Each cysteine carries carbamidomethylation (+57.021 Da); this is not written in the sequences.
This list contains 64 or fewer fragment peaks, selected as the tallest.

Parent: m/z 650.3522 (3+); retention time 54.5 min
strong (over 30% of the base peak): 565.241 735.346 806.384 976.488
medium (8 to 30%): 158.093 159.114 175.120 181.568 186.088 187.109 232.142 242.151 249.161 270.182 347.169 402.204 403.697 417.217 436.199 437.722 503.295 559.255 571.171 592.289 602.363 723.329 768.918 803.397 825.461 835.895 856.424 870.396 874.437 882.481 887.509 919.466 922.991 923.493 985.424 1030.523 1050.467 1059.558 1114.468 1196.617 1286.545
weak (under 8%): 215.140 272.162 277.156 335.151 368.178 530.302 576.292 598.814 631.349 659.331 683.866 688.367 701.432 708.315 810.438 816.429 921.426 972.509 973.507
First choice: NANLK(ac)K(ac)HGDWVVQSLR
How sure: 90%
Elemental formula: C86H137N27O25
Precursor error: +3.5 ppm
Matched intensity: 19%
Cleavages seen: 11 of 15
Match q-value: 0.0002
Protein match: Protein SPA2 (SPA2, P23201)
Location: 1380-1395
Taxon: Saccharomyces cerevisiae
Precursor neutral mass: 1948.035 Da
Stretches of unproven order: N1-A2, G8-D9, Q13-L15
Annotation:
158.093,a2
175.120,y1
186.088,b2
503.295,y4
598.814,y10++
602.363,y5
683.866,y11++
701.432,y6
768.918,y12++
825.461,y13++
882.481,y14++
887.509,y7
1059.558,y9
1196.617,y10

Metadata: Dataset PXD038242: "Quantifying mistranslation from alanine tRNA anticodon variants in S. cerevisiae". The sample was taken from Saccharomyces cerevisiae. The study measures how much alanine is wrongly incorporated into yeast proteins when cells express one of 57 alanine tRNAs with altered anticodons. Each strain carries a single-copy plasmid with one tRNA variant under doxycycline induction, and the proteome is analysed by LC-MS/MS to detect substitutions of the codon-specified amino acid by alanine. Bead-beating lysis, reduction/alkylation, LysC digestion (or Sulfo-NHS acetylation plus trypsin for Lys variants), C18 stage-tip desalting; C18 nanoLC 95-min gradient, Orbitrap Eclipse data-dependent HCD MS/MS. Sample conditions: material: cells; medium: medium lacking leucine and uracil. The digest was prepared with trypsin. Instrument used: Orbitrap Eclipse. Fragmentation used: HCD.